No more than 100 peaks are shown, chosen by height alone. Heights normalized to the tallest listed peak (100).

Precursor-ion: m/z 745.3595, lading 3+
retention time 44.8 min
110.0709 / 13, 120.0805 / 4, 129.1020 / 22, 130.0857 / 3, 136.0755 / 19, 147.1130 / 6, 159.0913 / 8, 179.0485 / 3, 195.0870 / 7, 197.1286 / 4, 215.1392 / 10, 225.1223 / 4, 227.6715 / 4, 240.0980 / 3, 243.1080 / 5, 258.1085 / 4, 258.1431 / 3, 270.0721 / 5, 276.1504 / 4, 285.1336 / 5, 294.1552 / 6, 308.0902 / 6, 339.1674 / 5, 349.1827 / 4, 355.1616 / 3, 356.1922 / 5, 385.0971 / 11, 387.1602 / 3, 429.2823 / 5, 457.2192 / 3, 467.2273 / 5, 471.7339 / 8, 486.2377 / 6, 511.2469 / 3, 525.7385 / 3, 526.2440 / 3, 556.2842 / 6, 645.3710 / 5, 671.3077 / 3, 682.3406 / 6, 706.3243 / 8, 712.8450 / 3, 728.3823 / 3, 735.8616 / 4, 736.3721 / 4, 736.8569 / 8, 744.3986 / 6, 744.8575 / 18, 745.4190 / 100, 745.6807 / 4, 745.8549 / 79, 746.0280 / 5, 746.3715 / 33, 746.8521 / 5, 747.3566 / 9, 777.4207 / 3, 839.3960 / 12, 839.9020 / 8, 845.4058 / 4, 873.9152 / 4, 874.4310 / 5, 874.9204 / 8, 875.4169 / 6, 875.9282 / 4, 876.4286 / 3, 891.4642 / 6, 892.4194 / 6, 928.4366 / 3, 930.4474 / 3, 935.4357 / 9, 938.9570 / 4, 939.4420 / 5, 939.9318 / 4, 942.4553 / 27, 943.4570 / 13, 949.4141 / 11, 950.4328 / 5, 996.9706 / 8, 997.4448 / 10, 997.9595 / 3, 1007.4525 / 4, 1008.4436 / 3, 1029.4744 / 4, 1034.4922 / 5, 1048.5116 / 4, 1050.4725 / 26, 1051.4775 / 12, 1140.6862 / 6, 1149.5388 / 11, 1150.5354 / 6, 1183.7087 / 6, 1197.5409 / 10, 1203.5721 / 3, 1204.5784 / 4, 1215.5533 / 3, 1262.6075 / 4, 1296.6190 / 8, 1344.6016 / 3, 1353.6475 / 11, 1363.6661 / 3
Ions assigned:
147.1130,y1 +K
777.4207,y6
891.4642,y7 +N
845.4058,y13^2
873.9152,y14^2 +G
939.4420,y15^2 +M
129.1020,y1-H2O
130.0857,y1-NH3
645.3710,y5-NH3
874.4310,y7-NH3
930.4474,y15-H2O^2
120.0805,F immonium
136.0755,Y immonium
Plausible peptides:
1. LKDMGFQYSC[Carbamidomethyl]INDYRPVK (confidence 0.90)
Calculated monoisotopic mass: 2233.0660 Da | Precursor error: -4.2 ppm | Bond coverage: 6 of 17 | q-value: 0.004 | Source protein: ADP-ribosyl cyclase/cyclic ADP-ribose hydrolase 2 (BST1, Q10588) | Residues: 250-267 | Precursor neutral mass: 2233.057 Da
Probable co-eluting peptide: ELNQAGQETLVTGWGYHSSR, 3+, precursor 745.03. Ions: y3 349.1827, y4 486.2377, y6 706.3243, y9 1050.4725, y10 1149.5388, y12 1363.6661

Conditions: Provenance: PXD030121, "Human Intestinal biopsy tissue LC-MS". The sample is from Homo sapiens. Enzymatic digestion was performed using trypsin. Mass spectrometer Orbitrap Exploris 480, fragmentation HCD.